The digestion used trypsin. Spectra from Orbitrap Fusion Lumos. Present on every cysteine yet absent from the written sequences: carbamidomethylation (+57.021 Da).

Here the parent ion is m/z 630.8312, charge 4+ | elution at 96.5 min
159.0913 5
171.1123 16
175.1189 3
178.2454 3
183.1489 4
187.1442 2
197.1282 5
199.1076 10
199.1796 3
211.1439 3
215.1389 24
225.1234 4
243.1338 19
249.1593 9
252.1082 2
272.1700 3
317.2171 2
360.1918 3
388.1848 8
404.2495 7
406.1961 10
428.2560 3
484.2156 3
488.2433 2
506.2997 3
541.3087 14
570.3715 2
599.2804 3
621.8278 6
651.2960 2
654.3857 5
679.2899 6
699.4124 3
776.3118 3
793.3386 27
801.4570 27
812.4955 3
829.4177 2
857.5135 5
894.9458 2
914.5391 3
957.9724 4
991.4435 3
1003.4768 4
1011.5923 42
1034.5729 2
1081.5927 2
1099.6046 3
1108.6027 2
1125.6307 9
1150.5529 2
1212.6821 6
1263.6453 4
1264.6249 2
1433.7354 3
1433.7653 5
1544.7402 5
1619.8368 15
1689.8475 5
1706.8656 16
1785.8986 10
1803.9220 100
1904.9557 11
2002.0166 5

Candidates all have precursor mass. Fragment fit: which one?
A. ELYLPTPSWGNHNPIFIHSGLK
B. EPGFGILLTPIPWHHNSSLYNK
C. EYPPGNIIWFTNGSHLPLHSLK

Candidate A, ELYLPTPSWGNHNPIFIHSGLK. The matched b and y ions number 17 for A, 0 for B and 0 for C.

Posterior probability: 0.99
What each peak is: 317.2171 = y3 | 404.2495 = y4 | 541.3087 = y5 | 654.3857 = y6 | 801.4570 = y7 | 914.5391 = y8 | 1011.5923 = y9 | 506.2997 = y9++ | 1125.6307 = y10 | 1433.7653 = y13 | 1619.8368 = y14 | 1706.8656 = y15 | 1803.9220 = y16 | 1904.9557 = y17 | 2002.0166 = y18 | 243.1338 = b2 | 406.1961 = b3 | 1108.6027 = y10-NH3 | 1689.8475 = y15-NH3 | 1785.8986 = y16-H2O | 225.1234 = b2-H2O | 388.1848 = b3-H2O | 215.1389 = a2 | 171.1123 = GL internal | 183.1489 = LP-CO internal | 199.1076 = PT internal | 211.1439 = LP internal | 252.1082 = NH internal | 679.2899 = PSWGNH internal | 159.0913 = imm. W